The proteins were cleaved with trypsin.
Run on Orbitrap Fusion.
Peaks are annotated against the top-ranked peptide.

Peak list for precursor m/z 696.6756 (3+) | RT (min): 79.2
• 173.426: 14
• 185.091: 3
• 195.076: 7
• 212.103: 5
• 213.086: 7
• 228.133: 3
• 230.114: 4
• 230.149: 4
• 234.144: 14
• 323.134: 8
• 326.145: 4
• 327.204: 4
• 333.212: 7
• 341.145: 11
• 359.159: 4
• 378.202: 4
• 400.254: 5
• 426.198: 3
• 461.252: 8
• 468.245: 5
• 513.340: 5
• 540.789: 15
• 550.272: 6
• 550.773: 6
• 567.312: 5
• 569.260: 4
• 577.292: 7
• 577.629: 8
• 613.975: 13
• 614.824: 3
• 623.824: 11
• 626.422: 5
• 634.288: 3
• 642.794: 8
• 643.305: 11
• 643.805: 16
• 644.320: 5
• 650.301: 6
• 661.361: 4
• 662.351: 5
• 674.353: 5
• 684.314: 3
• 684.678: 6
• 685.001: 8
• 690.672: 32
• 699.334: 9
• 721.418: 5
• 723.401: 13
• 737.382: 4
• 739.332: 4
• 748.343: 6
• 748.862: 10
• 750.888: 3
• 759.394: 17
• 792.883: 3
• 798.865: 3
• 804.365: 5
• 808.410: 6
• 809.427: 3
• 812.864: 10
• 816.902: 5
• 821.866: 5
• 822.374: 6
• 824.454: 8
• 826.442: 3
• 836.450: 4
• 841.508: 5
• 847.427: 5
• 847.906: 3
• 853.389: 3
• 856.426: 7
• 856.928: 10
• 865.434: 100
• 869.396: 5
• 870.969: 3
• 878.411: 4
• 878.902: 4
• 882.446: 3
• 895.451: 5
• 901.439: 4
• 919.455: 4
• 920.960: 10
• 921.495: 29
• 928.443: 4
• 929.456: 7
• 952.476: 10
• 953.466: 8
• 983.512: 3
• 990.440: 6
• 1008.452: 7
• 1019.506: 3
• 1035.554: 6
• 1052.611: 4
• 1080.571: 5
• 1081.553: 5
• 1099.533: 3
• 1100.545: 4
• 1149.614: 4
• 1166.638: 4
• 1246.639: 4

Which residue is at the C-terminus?
Lysine (K).

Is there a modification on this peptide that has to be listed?
The answer is no.

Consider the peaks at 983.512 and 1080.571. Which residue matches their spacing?
Observed difference: 97.059. Matching residue: proline (P). Residue mass: 97.053.

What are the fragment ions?
internal TQ-18 (212.10); b2-18 (213.09); internal TQ (230.11); y2 (234.14); y3 (333.21); b3-18 (341.15); b3 (359.16); y9^2 (540.79); y15^3 (577.29); y15^3 13C (577.63); internal PDGSRH (650.30); b12^2 (684.31); prec-18^3 (690.67); y6 (721.42); b13-18^2 (739.33); b13^2 (748.34); y13-17^2 (750.89); y13^2 (759.39); y14-17^2 (808.41); b14-18^2 (812.86); y14^2 (816.90); b14^2 (821.87); b14^2 13C (822.37); y7 (836.45); b8-18 (853.39); y15-18^2 (856.43); y15-17^2 (856.93); y15^2 (865.43); b15-18^2 (869.40); b15^2 (878.41); y16-17^2 (920.96); y16^2 (929.46); y8 (983.51); b9-18 (990.44); b9 (1008.45); y9 (1080.57)

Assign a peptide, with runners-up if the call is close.
  ETQPDGSRHPFDQFIVSK	99%
Probable second peptide in the scan: TKAVIINTPNNPTGVVYSAK [z=3] - b2 (230.15); b4 (400.25); y4 (468.25); b5 (513.34); y5 (567.31); b6 (626.42); y7 (723.40); y8 (824.45); b8 (841.51); b10 (1052.61); y12 (1246.64)